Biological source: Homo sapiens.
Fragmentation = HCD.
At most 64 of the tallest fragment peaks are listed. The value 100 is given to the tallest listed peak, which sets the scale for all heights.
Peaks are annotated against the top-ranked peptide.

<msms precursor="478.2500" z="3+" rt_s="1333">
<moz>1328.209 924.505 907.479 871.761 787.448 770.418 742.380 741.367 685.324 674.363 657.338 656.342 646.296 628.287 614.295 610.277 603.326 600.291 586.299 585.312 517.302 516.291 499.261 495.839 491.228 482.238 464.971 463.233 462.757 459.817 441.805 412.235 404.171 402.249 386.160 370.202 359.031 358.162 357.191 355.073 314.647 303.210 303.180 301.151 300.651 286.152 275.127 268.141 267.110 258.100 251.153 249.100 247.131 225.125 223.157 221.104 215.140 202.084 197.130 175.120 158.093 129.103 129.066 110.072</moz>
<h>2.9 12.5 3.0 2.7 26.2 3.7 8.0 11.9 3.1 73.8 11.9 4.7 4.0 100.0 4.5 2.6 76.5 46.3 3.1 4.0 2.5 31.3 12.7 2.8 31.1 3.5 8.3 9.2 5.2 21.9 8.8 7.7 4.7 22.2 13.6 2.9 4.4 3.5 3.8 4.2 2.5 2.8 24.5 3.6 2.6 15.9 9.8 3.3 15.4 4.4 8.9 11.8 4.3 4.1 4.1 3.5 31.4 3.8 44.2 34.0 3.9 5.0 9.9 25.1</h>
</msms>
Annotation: 175.120: y1 +R, 303.180: y2 +Q, 402.249: y3 +V, 516.291: y4 +N, 603.326: y5 +S, 674.363: y6 +A, 787.448: y7 +L, 924.505: y8 +H, 462.757: y8^2, 646.296: b5, 158.093: y1-NH3, 286.152: y2-NH3, 499.261: y4-NH3, 585.312: y5-H2O, 586.299: y5-NH3, 657.338: y6-NH3, 770.418: y7-NH3, 907.479: y8-NH3, 225.125: b2-H2O, 491.228: b4-H2O, 628.287: b5-H2O, 314.647: b5-H2O^2, 741.367: b6-H2O, 215.140: a2, 202.084: int. SN, 223.157: int. HL-CO, 247.131: int. HH-CO, 249.100: int. EH-H2O, 251.153: int. HL, 267.110: int. EH, 275.127: int. HH, 301.151: int. SNV, 386.160: int. EHH-H2O, 404.171: int. EHH, 110.072: immonium H
Putative peptide: EIEHHLASNVQR
Match probability: 0.99
PTMs: none
Molecular formula: C60H97N21O20
Monoisotopic mass: 1431.7219 Da
Error: +4.4 ppm
Bond coverage: 8 of 11
Protein match: Coiled-coil domain-containing protein 50 (CCDC50, Q8IVM0)
Position in protein: 37-48